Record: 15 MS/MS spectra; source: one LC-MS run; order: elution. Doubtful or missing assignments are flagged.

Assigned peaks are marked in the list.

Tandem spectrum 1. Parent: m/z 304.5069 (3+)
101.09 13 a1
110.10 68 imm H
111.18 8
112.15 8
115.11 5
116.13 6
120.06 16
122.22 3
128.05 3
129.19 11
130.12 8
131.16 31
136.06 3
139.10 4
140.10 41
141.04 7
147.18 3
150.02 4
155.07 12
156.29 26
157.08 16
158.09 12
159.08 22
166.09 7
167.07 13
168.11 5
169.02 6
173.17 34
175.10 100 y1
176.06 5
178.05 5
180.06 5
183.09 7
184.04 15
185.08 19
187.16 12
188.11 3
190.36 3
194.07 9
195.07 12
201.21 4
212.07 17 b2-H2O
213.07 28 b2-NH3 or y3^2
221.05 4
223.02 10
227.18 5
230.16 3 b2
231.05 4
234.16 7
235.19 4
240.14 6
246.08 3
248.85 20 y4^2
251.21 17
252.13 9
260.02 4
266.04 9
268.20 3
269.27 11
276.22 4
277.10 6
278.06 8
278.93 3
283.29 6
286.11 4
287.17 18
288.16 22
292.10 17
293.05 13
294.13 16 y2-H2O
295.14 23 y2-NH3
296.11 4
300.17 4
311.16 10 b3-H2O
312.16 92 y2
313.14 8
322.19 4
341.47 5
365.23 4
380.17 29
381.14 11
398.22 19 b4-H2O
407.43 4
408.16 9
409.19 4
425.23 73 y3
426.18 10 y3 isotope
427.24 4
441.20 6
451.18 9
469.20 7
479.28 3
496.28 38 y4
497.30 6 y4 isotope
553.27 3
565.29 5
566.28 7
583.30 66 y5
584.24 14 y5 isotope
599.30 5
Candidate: QTVSALHR
Probability correct: 99%
Modified residues: none; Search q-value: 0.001; Peptide ends: one end was not made by the enzyme

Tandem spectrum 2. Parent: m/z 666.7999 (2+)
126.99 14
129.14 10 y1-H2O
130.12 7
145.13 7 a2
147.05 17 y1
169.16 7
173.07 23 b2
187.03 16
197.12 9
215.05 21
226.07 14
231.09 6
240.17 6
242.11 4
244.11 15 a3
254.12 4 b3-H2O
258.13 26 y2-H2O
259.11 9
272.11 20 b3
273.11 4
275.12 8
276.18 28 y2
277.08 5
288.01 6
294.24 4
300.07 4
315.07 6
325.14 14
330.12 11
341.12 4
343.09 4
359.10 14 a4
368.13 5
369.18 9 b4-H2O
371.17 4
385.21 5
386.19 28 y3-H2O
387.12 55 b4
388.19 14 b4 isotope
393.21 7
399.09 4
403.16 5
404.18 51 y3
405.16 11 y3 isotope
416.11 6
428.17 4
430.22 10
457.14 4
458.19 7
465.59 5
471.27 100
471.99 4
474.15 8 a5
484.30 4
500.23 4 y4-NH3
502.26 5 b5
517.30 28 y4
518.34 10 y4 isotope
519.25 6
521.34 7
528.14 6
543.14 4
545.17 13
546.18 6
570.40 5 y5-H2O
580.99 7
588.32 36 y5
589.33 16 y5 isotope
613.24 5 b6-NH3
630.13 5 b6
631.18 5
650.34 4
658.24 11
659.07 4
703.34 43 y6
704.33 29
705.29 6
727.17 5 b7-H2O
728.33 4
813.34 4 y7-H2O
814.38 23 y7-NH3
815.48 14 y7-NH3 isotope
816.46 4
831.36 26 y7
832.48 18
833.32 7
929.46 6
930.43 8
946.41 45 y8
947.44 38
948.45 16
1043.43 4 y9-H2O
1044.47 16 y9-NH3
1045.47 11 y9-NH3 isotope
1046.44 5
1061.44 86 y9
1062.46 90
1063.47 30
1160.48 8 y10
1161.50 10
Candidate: GDVN(+0.98)DQDAIQEK
Probability correct: 50%
Close rivals: GDVNDQ(+0.98)DAIQEK - 30%
The doubt is over which residue is modified.

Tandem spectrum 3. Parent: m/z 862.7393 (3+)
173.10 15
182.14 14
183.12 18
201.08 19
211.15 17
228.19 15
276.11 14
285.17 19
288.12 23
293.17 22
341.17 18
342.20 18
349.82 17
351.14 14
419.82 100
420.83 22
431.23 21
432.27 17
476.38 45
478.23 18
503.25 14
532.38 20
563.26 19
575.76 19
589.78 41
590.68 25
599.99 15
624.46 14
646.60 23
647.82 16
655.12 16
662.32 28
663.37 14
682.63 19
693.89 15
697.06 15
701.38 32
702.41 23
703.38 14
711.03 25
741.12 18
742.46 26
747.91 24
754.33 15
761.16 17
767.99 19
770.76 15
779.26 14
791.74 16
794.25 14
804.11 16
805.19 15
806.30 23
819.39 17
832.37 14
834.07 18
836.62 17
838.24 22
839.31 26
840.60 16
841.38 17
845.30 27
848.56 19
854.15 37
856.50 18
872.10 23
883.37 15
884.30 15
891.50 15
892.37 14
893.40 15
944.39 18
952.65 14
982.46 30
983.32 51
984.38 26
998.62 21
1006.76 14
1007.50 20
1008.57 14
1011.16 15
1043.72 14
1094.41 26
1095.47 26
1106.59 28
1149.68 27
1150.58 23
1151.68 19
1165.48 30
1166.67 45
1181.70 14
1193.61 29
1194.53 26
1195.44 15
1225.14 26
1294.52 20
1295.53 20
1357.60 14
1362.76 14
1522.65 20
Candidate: none found

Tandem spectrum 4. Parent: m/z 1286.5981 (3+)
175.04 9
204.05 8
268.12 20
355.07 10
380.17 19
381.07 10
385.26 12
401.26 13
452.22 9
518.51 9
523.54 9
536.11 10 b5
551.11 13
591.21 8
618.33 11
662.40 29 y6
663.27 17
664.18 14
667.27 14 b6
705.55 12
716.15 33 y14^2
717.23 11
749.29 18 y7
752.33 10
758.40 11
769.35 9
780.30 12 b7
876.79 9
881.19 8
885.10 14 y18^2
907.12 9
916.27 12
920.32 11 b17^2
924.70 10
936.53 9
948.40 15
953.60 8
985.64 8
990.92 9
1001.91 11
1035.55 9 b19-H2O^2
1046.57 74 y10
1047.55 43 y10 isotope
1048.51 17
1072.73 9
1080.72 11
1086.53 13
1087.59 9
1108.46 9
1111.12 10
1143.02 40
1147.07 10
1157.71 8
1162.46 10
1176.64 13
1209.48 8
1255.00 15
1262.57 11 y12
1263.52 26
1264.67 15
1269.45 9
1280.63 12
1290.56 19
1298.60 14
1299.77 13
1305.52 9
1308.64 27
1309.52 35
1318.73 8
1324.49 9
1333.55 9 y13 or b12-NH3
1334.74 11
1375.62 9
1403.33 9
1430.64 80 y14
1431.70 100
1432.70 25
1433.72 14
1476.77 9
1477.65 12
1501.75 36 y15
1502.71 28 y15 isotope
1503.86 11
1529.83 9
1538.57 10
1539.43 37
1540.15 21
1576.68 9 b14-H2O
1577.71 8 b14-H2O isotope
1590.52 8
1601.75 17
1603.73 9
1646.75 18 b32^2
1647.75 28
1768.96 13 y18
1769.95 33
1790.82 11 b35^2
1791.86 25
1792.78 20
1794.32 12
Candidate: GVSEYMIPSEEKEDTGSFTPAVAPASEPSLSPSTTEK isolated at M+2
Probability correct: 90%
Modified residues: none; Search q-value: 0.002; Protein match: Cardiomyopathy-associated protein 5 (CMYA5, Q8N3K9)

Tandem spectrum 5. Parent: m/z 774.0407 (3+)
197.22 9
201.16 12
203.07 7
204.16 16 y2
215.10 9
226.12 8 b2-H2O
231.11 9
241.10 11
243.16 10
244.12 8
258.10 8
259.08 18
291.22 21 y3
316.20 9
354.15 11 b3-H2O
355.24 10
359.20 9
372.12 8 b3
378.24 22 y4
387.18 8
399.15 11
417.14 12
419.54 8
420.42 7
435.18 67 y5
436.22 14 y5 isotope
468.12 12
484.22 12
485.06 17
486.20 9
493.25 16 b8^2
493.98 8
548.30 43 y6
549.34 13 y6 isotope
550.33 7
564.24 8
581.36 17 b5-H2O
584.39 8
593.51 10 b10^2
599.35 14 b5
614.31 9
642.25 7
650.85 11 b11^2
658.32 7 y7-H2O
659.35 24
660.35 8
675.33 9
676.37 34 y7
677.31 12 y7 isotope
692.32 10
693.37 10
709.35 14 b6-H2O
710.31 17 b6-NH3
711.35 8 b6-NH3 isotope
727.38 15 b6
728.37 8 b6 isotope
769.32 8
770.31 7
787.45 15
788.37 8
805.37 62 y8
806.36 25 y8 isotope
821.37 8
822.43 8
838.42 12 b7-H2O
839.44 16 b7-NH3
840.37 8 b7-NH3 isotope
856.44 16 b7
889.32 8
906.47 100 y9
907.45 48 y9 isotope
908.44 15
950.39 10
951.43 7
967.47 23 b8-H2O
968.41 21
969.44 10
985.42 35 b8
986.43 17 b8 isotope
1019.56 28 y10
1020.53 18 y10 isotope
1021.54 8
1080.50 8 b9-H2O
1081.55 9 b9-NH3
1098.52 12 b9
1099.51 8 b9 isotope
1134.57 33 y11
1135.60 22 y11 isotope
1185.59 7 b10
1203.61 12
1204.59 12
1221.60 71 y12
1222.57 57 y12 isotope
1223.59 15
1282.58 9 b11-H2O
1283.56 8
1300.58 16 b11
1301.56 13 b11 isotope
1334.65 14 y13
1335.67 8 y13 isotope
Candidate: ENKNLQEEISDLTEQLGSSGK isolated at M+1
Probability correct: 55%
Close rivals: ENKNLQEEISDLTEQ(+0.98)LGSSGK - 30%
The extra dalton could be deamidation or an isotope peak.
Protein match: Myosin-7 (MYH7, P12883)

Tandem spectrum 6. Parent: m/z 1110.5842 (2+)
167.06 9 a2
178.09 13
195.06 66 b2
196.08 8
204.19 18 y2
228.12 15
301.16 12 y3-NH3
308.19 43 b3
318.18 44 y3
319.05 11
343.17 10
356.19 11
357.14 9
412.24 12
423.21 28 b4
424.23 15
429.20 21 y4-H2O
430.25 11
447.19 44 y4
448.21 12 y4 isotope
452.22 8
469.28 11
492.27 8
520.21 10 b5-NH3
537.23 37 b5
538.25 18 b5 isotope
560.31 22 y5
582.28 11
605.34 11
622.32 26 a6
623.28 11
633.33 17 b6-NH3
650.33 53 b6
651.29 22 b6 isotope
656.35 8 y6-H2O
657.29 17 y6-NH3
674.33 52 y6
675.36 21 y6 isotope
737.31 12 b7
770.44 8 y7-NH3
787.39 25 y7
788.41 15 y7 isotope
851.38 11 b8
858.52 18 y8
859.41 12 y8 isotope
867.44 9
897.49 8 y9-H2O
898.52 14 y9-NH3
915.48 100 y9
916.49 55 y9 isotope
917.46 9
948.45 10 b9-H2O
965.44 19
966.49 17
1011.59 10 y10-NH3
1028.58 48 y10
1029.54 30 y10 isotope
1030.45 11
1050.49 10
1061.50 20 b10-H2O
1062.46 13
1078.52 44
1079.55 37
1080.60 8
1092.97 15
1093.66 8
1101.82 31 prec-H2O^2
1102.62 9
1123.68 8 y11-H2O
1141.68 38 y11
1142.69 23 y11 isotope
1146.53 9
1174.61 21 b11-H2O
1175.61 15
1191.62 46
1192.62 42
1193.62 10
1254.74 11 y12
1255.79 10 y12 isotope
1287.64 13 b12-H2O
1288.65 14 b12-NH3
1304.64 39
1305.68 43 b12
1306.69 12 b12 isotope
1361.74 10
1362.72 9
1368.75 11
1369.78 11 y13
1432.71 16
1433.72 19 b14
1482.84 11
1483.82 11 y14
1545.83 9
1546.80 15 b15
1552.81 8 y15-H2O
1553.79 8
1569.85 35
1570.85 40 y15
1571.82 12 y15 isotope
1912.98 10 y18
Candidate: GHLDNISNN(+0.98)LLIGAINIENGK
Probability correct: 75%
Close rivals: GHLDNISN(+0.98)NLLIGAINIENGK - 20%
The doubt is over which residue is modified.
Protein match: Aconitate hydratase, mitochondrial (ACO2, Q99798)

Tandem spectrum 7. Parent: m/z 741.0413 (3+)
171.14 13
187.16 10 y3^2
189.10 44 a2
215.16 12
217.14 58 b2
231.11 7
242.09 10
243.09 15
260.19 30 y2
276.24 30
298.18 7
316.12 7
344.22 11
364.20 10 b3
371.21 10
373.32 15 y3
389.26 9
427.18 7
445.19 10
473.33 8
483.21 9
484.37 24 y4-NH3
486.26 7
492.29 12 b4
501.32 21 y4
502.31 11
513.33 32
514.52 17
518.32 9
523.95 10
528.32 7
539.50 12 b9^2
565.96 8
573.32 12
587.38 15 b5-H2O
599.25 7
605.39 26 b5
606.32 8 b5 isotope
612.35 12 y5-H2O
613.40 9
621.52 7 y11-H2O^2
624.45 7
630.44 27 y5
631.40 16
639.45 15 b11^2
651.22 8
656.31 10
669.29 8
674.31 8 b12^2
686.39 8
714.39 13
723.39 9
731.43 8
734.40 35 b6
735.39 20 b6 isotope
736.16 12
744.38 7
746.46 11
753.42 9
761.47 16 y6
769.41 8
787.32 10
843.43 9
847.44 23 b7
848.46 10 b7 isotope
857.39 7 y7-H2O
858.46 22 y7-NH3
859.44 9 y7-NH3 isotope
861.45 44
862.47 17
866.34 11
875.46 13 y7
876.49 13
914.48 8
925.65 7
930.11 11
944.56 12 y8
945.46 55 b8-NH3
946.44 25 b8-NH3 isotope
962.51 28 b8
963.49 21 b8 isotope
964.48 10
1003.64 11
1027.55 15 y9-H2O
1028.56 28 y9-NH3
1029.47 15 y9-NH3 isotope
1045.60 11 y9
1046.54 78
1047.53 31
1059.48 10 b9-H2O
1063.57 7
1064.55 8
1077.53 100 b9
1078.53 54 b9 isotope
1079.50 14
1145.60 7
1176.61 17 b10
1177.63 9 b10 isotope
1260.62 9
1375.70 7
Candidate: SEFKLELDDVTS(-18.01)NMEQIIK
Probability correct: 50%
Close rivals: SEFKLELDDVT(-18.01)SNMEQIIK - 40%
The doubt is over which residue is modified.

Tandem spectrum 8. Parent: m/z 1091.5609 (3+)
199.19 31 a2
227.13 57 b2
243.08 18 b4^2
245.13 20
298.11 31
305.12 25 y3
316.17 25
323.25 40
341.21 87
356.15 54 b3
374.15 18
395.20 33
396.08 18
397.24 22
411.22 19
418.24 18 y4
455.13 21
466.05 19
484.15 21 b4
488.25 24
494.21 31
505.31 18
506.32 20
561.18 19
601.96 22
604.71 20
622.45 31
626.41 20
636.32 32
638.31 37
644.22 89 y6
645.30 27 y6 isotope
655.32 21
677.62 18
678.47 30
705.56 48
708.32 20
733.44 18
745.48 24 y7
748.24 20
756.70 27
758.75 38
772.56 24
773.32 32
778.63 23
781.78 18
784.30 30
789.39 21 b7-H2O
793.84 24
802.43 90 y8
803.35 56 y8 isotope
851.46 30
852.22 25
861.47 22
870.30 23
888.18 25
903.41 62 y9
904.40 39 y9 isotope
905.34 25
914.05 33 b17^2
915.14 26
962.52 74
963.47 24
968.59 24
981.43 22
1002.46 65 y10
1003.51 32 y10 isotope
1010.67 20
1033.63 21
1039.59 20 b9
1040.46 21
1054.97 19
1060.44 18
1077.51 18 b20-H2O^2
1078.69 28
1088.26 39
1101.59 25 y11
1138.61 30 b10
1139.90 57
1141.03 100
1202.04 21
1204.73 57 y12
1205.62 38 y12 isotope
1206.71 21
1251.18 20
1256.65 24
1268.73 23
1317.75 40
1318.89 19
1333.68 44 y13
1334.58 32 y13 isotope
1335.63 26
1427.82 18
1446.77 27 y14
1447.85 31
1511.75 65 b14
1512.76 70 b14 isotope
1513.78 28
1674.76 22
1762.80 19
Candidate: IIEKPEPMTVTTGNPFALECVVTGTPELSAK
Probability correct: 99%
Modified residues: none; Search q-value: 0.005; Protein match: Titin (TTN, Q8WZ42)

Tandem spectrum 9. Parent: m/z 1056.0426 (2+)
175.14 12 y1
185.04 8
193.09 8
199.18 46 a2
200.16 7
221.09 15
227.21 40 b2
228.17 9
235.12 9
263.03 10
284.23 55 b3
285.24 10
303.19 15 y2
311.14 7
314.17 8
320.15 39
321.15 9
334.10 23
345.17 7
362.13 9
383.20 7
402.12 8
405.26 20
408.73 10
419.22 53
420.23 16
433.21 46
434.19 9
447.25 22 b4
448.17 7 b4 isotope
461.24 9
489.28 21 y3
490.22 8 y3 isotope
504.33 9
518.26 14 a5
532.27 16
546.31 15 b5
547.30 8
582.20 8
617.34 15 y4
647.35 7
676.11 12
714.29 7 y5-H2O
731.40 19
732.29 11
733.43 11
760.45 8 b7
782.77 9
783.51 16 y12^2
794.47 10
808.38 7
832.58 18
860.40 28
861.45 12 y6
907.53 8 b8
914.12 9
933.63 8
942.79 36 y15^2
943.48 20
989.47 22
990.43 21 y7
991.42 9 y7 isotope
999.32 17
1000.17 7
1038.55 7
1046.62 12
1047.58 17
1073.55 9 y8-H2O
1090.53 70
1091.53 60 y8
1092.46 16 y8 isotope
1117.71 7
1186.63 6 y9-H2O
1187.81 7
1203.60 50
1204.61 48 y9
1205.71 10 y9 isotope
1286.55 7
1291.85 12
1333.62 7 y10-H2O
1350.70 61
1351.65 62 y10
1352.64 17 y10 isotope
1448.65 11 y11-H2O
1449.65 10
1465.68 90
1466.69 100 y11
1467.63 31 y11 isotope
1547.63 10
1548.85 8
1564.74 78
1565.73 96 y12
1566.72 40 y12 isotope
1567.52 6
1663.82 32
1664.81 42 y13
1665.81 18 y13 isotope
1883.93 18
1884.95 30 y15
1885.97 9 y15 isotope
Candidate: IIGYVVDFLTEEN(+0.98)KWQR
Probability correct: 45%
Close rivals: IIGYVVDFLTEENKWQR isolated at M+1 - 10%
The extra dalton could be deamidation or an isotope peak.

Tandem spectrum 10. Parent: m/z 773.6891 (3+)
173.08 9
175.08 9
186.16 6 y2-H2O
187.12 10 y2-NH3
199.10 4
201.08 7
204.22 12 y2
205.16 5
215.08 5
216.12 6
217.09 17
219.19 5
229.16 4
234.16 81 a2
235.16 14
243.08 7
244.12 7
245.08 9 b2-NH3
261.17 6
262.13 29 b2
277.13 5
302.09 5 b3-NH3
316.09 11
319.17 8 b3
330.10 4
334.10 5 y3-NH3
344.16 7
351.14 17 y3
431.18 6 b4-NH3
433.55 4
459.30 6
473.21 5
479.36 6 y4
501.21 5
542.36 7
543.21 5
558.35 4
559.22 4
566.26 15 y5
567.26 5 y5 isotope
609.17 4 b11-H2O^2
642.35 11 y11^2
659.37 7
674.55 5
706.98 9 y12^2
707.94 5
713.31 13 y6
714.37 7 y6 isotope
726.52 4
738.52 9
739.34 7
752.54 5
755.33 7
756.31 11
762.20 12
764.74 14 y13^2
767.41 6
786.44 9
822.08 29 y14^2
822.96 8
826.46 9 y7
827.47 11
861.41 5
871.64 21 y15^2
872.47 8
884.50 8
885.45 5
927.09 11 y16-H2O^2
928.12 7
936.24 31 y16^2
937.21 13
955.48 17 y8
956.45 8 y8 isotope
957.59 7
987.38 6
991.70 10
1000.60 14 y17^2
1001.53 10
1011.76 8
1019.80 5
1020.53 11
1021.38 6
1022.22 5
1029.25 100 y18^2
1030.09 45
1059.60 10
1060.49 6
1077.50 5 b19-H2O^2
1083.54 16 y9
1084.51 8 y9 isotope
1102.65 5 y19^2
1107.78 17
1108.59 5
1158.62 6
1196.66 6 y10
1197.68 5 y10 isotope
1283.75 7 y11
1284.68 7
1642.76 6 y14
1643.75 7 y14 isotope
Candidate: NFGEEVDDESLKELFSQFGK isolated at M+1
Probability correct: 85%
Modified residues: none; Protein match: Polyadenylate-binding protein 4 (PABPC4, Q13310)

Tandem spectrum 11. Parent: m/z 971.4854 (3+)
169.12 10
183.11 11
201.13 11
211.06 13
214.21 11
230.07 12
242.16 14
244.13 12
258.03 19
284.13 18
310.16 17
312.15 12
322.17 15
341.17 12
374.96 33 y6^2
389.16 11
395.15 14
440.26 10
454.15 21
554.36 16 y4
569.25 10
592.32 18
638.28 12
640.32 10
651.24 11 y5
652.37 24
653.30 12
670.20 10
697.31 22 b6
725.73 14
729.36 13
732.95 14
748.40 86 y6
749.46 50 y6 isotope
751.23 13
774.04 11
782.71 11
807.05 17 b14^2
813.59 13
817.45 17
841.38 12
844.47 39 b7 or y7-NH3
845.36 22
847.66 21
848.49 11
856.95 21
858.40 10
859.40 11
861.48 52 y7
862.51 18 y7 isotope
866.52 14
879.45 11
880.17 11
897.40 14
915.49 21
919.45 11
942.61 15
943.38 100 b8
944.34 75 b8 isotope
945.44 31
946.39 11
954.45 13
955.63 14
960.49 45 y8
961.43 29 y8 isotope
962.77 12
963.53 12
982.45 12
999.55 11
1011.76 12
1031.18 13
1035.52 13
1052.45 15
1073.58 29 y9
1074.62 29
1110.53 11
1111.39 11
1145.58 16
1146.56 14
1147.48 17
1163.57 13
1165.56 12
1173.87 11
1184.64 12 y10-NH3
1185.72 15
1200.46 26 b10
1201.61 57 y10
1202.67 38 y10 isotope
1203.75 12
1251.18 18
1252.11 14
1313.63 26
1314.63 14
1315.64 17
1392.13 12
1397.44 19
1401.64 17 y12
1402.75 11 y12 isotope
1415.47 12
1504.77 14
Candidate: C(+39.99)LSHTDFVPC(+57.02)PVDTVQIVLPPHLER
Probability correct: 65%

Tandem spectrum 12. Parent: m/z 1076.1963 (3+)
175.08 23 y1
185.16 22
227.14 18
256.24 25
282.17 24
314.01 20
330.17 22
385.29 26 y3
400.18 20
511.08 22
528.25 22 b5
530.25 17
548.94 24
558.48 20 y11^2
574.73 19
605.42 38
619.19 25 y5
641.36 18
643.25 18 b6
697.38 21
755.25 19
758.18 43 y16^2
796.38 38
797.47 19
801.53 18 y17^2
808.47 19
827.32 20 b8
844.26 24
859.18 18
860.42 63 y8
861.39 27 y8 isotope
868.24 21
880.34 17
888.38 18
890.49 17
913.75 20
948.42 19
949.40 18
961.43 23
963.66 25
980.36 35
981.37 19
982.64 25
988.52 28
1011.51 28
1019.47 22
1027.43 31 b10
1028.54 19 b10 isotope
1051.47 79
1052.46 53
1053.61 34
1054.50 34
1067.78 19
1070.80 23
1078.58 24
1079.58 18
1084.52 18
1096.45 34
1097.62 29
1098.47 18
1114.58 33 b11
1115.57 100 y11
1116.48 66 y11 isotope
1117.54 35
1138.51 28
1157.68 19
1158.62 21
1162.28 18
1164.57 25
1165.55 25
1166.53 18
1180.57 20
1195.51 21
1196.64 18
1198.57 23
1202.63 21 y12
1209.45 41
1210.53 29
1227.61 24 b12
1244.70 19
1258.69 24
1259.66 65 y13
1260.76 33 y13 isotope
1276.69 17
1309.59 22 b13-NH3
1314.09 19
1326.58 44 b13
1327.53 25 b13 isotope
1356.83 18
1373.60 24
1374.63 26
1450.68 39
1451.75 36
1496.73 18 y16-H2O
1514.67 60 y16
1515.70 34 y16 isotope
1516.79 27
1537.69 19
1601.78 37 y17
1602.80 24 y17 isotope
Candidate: AN(+0.98)NNIDALEASIVISVSPSAGSPSAPGSSM(+15.99)PIR
Probability correct: 30%
Close rivals: ANN(+0.98)NIDALEASIVISVSPSAGSPSAPGSSM(+15.99)PIR - 25%; ANN(+0.98)NIDALEASIVISVSPSAGSPSAP(+15.99)GSSMPIR - 25%; ANNN(+0.98)IDALEASIVISVSPSAGSPSAPGSSM(+15.99)PIR - 15%
The doubt is over which residue is modified.
Protein match: Basement membrane-specific heparan sulfate proteoglycan core protein (HSPG2, P98160)

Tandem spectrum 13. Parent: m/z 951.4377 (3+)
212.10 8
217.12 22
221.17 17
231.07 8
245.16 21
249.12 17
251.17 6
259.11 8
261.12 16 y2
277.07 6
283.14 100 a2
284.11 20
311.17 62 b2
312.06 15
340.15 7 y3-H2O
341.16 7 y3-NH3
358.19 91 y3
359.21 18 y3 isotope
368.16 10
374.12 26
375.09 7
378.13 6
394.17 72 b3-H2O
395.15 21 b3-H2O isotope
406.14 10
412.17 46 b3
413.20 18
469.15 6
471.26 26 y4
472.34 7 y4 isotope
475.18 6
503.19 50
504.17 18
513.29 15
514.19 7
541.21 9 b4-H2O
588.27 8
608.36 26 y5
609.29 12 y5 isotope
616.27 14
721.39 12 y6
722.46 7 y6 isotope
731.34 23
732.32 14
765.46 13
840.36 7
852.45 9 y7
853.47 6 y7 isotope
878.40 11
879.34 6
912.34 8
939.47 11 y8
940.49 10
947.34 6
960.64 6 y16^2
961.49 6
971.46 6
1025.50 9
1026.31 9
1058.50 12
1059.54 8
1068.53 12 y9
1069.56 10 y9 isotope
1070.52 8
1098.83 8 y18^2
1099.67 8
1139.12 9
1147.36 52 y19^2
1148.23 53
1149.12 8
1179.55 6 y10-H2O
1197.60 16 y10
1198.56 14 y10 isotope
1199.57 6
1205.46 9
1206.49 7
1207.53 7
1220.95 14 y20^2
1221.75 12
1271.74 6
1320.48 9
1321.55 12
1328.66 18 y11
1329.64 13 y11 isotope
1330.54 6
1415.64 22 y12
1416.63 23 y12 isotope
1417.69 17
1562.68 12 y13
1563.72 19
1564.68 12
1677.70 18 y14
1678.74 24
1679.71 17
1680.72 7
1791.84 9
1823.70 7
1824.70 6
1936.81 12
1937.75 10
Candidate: YFTFPFEEIDFSMEESMIHLPNK isolated at M+1
Probability correct: 25%

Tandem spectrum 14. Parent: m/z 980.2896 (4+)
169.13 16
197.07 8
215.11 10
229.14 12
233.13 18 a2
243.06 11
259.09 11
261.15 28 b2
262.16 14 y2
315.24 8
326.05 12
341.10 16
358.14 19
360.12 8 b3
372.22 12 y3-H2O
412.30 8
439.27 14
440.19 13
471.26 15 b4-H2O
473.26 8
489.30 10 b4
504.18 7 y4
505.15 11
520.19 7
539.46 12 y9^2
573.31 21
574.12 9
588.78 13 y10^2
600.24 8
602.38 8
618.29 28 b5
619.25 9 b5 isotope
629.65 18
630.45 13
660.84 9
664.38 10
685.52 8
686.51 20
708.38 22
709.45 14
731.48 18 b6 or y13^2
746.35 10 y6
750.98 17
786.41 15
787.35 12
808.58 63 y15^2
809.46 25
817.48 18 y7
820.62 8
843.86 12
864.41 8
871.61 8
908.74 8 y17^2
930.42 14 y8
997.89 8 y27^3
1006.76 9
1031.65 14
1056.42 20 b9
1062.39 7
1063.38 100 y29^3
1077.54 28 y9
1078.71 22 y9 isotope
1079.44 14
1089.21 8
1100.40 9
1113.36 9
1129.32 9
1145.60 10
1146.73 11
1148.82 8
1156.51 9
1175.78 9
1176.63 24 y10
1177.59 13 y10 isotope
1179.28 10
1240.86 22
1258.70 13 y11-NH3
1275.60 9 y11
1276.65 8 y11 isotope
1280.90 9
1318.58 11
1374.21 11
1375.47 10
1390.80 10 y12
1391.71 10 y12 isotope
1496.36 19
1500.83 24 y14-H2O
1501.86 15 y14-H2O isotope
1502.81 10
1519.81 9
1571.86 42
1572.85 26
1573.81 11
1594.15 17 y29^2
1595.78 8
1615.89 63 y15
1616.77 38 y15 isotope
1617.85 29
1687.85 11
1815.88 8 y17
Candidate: LFVEEIPVEIIRPPQDILEAPGADVVFLAELNKDK isolated at M+1
Probability correct: 70%
Close rivals: LFVEEIPVEIIRPPQ(+0.98)DILEAPGADVVFLAELNKDK - 15%
The extra dalton could be deamidation or an isotope peak.
Protein match: Titin (TTN, Q8WZ42)

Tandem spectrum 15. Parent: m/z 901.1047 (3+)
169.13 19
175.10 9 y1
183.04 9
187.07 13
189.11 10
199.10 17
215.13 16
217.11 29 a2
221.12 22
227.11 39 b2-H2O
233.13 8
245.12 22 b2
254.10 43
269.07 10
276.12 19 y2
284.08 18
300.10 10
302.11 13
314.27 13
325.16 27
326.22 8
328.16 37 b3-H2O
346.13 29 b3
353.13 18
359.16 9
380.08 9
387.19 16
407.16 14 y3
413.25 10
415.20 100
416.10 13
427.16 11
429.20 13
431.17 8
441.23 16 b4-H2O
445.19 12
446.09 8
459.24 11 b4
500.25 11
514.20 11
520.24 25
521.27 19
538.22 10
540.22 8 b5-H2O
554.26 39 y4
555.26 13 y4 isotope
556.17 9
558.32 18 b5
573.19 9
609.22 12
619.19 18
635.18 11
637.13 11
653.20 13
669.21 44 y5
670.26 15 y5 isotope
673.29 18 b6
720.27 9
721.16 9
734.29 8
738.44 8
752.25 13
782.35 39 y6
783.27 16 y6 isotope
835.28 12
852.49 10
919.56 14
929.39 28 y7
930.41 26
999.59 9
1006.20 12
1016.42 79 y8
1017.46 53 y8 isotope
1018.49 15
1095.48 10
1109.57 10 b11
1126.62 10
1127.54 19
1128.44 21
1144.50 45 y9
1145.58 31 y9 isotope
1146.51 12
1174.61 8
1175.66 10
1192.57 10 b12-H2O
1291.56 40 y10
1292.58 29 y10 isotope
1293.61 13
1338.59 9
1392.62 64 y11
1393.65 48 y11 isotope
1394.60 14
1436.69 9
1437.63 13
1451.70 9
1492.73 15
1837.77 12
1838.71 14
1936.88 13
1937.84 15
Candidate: IMTLVDPN(-17.03)GQGTVTFQSFIDFMTR
Probability correct: 50%
Close rivals: IMTLVDPNGQ(-17.03)GTVTFQSFIDFMTR - 25%
The doubt is over which residue is modified.

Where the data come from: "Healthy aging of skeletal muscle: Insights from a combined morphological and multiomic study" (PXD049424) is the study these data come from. Sample species: Homo sapiens. Cryosections lysed in SDS buffer with sonication, reduced (TCEP), alkylated (IAA), S-Trap trypsin digestion; nano-LC C18 120 min gradient, DIA acquisition on Orbitrap with iRT standards; MaxQuant library-based LFQ. Conditions of this sample: material: skeletal muscle biopsy; clinical group: healthy (no neuromuscular disorder); extract: whole tissue protein lysate, tryptic digest. Cleaved with trypsin. Fragmentation: HCD; instrument: Orbitrap Fusion Lumos. Fragment m/z values are accurate only to about 0.5.